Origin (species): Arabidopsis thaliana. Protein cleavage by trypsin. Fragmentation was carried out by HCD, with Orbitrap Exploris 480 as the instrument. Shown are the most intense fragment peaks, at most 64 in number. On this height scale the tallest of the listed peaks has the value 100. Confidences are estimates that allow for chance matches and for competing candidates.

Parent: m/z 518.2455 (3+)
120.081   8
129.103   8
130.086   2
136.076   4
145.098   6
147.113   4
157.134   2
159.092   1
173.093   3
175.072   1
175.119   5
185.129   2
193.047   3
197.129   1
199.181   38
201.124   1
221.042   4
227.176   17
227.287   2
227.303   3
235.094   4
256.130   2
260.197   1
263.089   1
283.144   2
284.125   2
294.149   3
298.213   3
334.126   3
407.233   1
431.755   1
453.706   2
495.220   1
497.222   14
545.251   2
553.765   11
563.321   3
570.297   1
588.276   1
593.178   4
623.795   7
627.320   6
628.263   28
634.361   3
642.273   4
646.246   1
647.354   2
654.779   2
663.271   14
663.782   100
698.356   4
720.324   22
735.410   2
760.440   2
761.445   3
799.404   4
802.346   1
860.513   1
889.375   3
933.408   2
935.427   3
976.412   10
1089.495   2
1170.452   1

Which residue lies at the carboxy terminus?
Arginine [R].

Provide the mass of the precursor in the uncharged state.
1551.715 Da, i.e. (m/z − 1.00728) × 3.

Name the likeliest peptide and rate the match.
LLAC[+45.9877]ISSRPGQC[+45.9877]GR, very strong, 99%

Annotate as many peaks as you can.
157.13: LA-CO internal
175.07: SS internal
175.12: y1
185.13: LA internal
193.05: AC[+45.9877]-CO internal
199.18: a2
201.12: IS internal
221.04: AC[+45.9877] internal
227.18: b2
235.09: C[+45.9877]I-CO internal
263.09: C[+45.9877]I internal
298.21: b3
334.13: LAC[+45.9877] internal
453.71: y8++
497.22: y9++
545.25: y10-NH3++
553.77: y10++
628.26: y11++
646.25: y6-NH3
654.78: y12-H2O++
663.27: y6
663.78: y12++
720.32: y13++
802.35: y7-NH3
889.38: y8-NH3
976.41: y9-NH3
1089.50: y10-NH3